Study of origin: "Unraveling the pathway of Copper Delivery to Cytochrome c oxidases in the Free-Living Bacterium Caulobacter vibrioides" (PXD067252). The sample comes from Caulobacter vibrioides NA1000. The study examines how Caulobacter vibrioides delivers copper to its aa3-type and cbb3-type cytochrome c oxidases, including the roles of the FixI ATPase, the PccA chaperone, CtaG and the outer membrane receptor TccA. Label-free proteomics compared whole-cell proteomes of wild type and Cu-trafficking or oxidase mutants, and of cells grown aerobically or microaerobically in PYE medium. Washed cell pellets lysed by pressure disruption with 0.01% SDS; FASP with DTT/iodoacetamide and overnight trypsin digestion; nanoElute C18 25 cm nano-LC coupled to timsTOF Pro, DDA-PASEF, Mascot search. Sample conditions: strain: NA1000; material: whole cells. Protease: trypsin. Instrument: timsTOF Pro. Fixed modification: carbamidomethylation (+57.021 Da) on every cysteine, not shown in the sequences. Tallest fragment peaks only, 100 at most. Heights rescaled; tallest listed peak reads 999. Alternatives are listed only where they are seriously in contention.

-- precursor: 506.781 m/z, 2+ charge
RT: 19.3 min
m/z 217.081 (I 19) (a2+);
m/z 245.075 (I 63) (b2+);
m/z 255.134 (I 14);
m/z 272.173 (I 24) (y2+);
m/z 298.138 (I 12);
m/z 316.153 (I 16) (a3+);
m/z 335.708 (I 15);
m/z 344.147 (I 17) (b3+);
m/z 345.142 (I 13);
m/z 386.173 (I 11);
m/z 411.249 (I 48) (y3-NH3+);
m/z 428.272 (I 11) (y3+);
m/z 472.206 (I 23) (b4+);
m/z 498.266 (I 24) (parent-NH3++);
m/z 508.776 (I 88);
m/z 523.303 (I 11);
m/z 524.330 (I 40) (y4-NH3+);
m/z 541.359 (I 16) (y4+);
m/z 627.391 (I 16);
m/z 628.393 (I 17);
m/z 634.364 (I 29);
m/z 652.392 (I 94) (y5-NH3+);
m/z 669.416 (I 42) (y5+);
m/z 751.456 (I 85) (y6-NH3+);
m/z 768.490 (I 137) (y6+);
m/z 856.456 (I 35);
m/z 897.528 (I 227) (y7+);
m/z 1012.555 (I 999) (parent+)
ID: DEVQIRPR
Est. probability: 99%
Mods: none; Matched intensity: 88%; Bond coverage: 6 of 7; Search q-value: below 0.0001; Observed mass: 1011.547 Da; Order not fixed by the main ion series: P7-R8